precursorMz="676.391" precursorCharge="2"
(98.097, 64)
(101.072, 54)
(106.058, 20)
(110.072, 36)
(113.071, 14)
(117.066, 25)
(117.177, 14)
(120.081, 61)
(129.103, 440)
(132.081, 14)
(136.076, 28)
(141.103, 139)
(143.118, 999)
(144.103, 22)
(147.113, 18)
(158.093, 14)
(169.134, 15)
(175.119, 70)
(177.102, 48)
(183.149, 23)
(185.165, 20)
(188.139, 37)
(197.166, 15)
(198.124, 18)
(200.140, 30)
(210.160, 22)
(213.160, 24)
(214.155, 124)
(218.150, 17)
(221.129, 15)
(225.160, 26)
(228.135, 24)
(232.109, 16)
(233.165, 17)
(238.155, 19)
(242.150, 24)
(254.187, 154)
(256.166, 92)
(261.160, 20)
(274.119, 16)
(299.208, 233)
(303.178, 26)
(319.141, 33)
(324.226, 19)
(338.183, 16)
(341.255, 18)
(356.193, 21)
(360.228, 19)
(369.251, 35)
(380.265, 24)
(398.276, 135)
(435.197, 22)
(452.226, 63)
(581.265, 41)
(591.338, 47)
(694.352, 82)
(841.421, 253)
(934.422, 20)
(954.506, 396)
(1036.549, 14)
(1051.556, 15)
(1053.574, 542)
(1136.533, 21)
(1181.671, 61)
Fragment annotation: 120.081 [immonium F] | 136.076 [immonium Y] | 143.118 [a1] | 158.093 [y1-NH3] | 175.119 [y1] | 185.165 [internal-VI-CO] | 213.160 [internal-VI] | 233.165 [internal-IF-CO] | 261.160 [internal-IF] | 299.208 [b2] | 338.183 [y2] | 341.255 [internal-KVI] | 360.228 [internal-VIF] | 380.265 [b3-H2O] | 398.276 [b3] | 435.197 [y3-NH3] | 452.226 [y3] | 581.265 [y4] | 591.338 [y9^2] | 694.352 [y5] | 841.421 [y6] | 954.506 [y7] | 1036.549 [y8-NH3] | 1053.574 [y8] | 1181.671 [y9]
Proposed peptide: (+57.02)-LKVIFLENYR
Certainty: 85%
Modifications: carbamidomethylation on the N-terminus
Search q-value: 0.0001
Observed mass: 1350.767 Da
Stretches of unproven order: none

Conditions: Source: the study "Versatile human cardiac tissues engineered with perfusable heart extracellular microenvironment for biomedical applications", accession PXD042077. organism=Sus scrofa domesticus. Sample details: material: decellularized heart extracellular matrix hydrogel. The peptides come from proteins digested with trypsin. Acquisition: HCD on Q Exactive HF.